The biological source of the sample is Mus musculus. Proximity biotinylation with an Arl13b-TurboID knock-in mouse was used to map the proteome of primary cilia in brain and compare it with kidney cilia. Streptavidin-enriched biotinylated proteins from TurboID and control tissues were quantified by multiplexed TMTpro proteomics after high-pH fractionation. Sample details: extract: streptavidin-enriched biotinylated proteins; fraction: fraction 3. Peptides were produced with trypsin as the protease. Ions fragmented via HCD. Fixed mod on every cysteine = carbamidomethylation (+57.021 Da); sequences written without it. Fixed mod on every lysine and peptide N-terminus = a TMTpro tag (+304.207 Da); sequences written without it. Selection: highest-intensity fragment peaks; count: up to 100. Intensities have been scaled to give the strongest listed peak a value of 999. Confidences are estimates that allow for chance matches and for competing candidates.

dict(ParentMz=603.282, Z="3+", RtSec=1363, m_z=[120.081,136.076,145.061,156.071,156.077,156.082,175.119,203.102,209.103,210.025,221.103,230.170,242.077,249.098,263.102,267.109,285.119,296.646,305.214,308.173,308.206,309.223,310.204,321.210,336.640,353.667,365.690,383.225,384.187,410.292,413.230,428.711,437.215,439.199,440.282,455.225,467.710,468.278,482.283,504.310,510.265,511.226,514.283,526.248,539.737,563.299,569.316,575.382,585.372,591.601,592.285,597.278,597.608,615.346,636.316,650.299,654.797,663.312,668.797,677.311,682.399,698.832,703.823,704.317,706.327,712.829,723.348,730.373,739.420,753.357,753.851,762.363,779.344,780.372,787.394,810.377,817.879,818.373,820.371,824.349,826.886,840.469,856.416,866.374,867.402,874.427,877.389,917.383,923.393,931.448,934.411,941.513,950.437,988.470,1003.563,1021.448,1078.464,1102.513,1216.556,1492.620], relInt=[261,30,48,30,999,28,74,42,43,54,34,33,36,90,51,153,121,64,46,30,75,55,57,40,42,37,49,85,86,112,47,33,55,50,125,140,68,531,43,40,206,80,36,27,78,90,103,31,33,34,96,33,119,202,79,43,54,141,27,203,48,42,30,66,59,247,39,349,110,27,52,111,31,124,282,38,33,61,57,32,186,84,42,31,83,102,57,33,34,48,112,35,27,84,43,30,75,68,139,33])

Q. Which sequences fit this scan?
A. YFDGSGGNNHAVEH
Est. probability: 0.99

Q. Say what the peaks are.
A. imm(F) (120.081), imm(Y) (136.076), GS internal (145.061), y1 (156.077), HA internal (209.103), FD internal (263.102), y2-H2O (267.109), y2 (285.119), y5^2 (296.646), cleaved tag (305.214), HAV internal (308.173), y6^2 (353.667), y3 (384.187), y4-H2O (437.215), y8^2 (439.199), a1 (440.282), y4 (455.225), y9^2 (467.710), b1 (468.278), y10^2 (511.226), y11^2 (539.737), y5 (592.285), precursor-H2O^3 (597.278), precursor-NH3^3 (597.608), b2 (615.346), b10-NH3^2 (668.797), b10^2 (677.311), b11-H2O^2 (703.823), b11-NH3^2 (704.317), y6 (706.327), b11^2 (712.829), b3 (730.373), b12-H2O^2 (753.357), b12-NH3^2 (753.851), b12^2 (762.363), b4 (787.394), b13-H2O^2 (817.879), b13-NH3^2 (818.373), y7 (820.371), b13^2 (826.886), b5-H2O (856.416), b5 (874.427), y8 (877.389), y9-NH3 (917.383), b6 (931.448), y9 (934.411), b7 (988.470), y10 (1021.448), y11 (1078.464), b8 (1102.513), b9 (1216.556)